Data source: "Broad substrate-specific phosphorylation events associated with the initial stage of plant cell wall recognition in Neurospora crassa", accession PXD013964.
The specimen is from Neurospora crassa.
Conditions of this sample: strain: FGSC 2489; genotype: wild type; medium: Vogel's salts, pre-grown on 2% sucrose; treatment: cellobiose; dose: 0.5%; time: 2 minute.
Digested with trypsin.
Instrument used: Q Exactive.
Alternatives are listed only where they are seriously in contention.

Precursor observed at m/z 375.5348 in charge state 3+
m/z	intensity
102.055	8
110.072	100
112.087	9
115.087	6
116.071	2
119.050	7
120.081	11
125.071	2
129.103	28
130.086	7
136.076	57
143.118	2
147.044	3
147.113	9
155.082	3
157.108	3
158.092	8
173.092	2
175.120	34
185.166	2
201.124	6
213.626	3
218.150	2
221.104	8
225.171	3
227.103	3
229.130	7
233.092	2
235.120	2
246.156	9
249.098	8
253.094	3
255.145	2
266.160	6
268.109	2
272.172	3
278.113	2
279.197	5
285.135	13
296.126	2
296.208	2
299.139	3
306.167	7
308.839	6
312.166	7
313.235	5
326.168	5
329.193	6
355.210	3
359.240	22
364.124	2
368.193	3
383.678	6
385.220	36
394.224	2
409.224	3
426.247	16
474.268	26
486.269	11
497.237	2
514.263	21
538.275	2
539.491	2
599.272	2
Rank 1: RIDEHDIAR (confidence 90%)
Modified residues: none
Precursor mass error: +8.1 ppm
Matched intensity: 54%
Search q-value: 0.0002
Organism: Neurospora crassa
Precursor neutral mass: 1123.583 Da
Residues the ladder does not order: R1-D3
Fragment annotation: 102.055 -> imm E, 110.072 -> imm H, 112.087 -> imm R-NH3, 157.108 -> y1-H2O, 158.092 -> y1-NH3, 175.120 -> y1, 229.130 -> y2-NH3, 246.156 -> y2, 253.094 -> internal HD, 306.167 -> y5^2, 326.168 -> b5^2, 359.240 -> y3, 368.193 -> b3-NH3, 383.678 -> b6^2, 385.220 -> b3, 474.268 -> y4, 486.269 -> a4, 497.237 -> b4-NH3, 514.263 -> b4